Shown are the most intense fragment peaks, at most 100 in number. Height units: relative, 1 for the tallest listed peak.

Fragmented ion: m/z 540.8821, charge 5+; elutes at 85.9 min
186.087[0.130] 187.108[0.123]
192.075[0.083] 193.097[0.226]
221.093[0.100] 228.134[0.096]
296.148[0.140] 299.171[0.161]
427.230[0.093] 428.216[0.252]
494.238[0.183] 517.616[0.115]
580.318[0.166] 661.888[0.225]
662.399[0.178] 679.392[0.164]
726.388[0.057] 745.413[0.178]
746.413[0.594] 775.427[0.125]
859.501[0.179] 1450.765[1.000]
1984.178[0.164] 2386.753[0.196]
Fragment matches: 427.23 y(11)^3+, 1450.77 y(14), 775.43 y(15)^2+, 494.24 b(5), 296.15 b(6)^2+, 186.09 GGA internal
Top candidate: LHGGEPANFLDVGGGATKERVTEAFK
Est. probability: 60%

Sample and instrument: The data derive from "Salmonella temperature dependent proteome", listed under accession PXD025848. The biological material was derived from Salmonella enterica subsp. enterica serovar Typhimurium str. 14028S. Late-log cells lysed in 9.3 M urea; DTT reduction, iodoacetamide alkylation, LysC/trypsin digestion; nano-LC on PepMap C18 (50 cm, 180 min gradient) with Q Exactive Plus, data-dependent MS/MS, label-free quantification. Digestion was done with trypsin.